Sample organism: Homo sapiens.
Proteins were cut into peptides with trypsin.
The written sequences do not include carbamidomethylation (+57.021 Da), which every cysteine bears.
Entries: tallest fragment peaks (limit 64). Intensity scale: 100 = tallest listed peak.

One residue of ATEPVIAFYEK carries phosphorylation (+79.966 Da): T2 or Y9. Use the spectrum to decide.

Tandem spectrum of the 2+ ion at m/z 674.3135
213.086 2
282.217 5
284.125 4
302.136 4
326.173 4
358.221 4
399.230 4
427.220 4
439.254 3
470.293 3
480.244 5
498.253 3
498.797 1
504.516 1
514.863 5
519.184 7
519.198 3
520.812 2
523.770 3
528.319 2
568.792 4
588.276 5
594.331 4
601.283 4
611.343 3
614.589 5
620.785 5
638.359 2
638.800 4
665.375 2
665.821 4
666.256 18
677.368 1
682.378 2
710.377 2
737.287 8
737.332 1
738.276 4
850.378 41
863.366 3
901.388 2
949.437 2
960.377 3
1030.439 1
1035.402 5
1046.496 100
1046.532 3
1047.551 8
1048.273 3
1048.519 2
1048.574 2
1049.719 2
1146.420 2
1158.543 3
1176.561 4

The site of modification is Y9; the peptide is ATEPVIAFY(+79.97)EK. There is a fit between y4 at 666.256, y6 at 850.378 and y8 at 1046.496 and Y9, and none between y4 at 666.256, y6 at 850.378 and y8 at 1046.496 and T2.

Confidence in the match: high
Peak identities:
284.125 b3-H2O
302.136 b3
326.173 internal EPV
427.220 internal TEPV
439.254 internal EPVI
480.244 b5-H2O
498.253 b5
519.184 y3
528.319 internal PVIAF
588.276 y9++
611.343 b6
638.800 y10++
666.256 y4
682.378 b7
737.287 y5
850.378 y6
949.437 y7
1046.496 y8